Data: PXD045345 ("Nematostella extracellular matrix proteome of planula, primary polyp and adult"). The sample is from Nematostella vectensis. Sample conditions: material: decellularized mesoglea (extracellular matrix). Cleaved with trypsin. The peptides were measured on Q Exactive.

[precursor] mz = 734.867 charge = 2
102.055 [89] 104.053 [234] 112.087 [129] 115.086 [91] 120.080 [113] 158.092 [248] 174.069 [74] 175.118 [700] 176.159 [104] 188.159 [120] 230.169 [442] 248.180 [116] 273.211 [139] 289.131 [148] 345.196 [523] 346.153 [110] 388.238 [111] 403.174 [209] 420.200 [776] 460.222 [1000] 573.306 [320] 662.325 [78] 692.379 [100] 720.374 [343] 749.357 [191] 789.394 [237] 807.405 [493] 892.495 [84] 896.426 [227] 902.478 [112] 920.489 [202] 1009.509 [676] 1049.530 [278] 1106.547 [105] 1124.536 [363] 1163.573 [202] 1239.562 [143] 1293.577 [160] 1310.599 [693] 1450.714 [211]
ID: [TMT6plex]-N[Deamidated]DLFSLEGGMR, 99%
Modified residues: a TMT 6/10/11-plex tag on the N-terminus and deamidation on N1; Formula: C60[13C]4H102N15[15N]O21S; Share of listed intensity explained: 82%; Backbone bonds with an ion: 10 of 10; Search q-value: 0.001; From protein: Uncharacterized protein (NEMVEDRAFT_v1g207973, A7S7G4); Protein positions: 159-169; Organism: Nematostella vectensis; Precursor neutral mass: 1467.719 Da; Stretches of unproven order: none
Labelled peaks: y1 (175.118), y4 (420.200), y6 (662.325), y7 (749.357), y8 (896.426), y9 (1009.509), y10 (1124.536), b1 (345.196), b2 (460.222), b3 (573.306), b4 (720.374), b5 (807.405), b6 (920.489), b7 (1049.530), b8 (1106.547), b9 (1163.573), y1-NH3 (158.092), y2-NH3 (289.131), y3-NH3 (346.153), y4-NH3 (403.174), b5-H2O (789.394), b6-H2O (902.478), a4 (692.379), a6 (892.495), imm. E (102.055), imm. M (104.053), imm. R-NH3 (112.087), imm. F (120.080), cleaved tag (230.169)